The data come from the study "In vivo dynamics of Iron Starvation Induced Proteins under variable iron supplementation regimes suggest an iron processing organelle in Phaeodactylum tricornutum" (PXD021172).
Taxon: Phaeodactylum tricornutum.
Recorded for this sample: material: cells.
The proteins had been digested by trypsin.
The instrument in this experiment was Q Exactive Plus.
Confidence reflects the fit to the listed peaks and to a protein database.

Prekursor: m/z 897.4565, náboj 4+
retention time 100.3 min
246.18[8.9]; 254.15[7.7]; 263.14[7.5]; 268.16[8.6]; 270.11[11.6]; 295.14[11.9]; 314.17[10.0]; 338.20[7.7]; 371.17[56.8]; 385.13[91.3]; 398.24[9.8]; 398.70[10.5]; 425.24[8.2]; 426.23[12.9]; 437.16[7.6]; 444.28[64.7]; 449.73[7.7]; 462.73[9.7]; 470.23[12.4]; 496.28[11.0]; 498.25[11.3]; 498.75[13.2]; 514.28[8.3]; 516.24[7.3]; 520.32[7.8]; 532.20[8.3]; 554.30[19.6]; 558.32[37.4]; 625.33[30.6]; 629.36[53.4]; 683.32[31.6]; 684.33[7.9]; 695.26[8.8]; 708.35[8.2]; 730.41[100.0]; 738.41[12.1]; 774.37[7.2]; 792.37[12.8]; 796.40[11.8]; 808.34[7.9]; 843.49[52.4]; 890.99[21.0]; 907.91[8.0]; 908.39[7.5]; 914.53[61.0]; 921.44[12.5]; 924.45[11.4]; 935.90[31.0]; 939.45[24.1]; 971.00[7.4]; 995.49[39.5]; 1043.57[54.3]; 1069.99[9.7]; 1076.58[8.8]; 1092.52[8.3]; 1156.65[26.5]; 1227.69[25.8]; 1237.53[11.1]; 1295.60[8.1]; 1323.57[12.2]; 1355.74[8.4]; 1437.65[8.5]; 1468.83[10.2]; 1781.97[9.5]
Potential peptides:
1. ELLSAYDFPGDDIPIC[+57.0215]PGSALQAIEAITANPTVK 99%
Elemental formula: C160H252N38O53S; Calculated mass: 3585.7913 Da; Error: +1.6 ppm; Matched intensity: 65%; Cleavages seen: 18 of 33; Stretches of unproven order: E1-A5, Y6-D7, P9-D12, I13-I15, P17-A20, P31-T32, V33-K34
Fragment annotation:
246.18[8.9] y2+; 254.15[7.7] none; 263.14[7.5] none; 268.16[8.6] none; 270.11[11.6] internal-PGD; 295.14[11.9] none; 314.17[10.0] internal-AIE; 338.20[7.7] b3-H2O+; 371.17[56.8] internal-PIC[+57.0215]; 385.13[91.3] internal-PGDD; 398.24[9.8] none; 398.70[10.5] none; 425.24[8.2] b4-H2O+; 426.23[12.9] internal-PGSAL; 437.16[7.6] none; 444.28[64.7] y4+; 449.73[7.7] none; 462.73[9.7] none; 470.23[12.4] none; 496.28[11.0] b5-H2O+; 498.25[11.3] none; 498.75[13.2] none; 514.28[8.3] b5+; 516.24[7.3] none; 520.32[7.8] none; 532.20[8.3] none; 554.30[19.6] none; 558.32[37.4] y5+; 625.33[30.6] none; 629.36[53.4] y6+; 683.32[31.6] none; 684.33[7.9] none; 695.26[8.8] none; 708.35[8.2] none; 730.41[100.0] y7+; 738.41[12.1] none; 774.37[7.2] b7-H2O+; 792.37[12.8] b7+; 796.40[11.8] none; 808.34[7.9] none; 843.49[52.4] y8+; 890.99[21.0] y18++; 907.91[8.0] none; 908.39[7.5] none; 914.53[61.0] y9+; 921.44[12.5] b8-H2O+; 924.45[11.4] none; 935.90[31.0] none; 939.45[24.1] b8+; 971.00[7.4] y19++; 995.49[39.5] none; 1043.57[54.3] y10+; 1069.99[9.7] none; 1076.58[8.8] none; 1092.52[8.3] none; 1156.65[26.5] y11+; 1227.69[25.8] y12+; 1237.53[11.1] none; 1295.60[8.1] none; 1323.57[12.2] b12+; 1355.74[8.4] y13+; 1437.65[8.5] none; 1468.83[10.2] y14+; 1781.97[9.5] none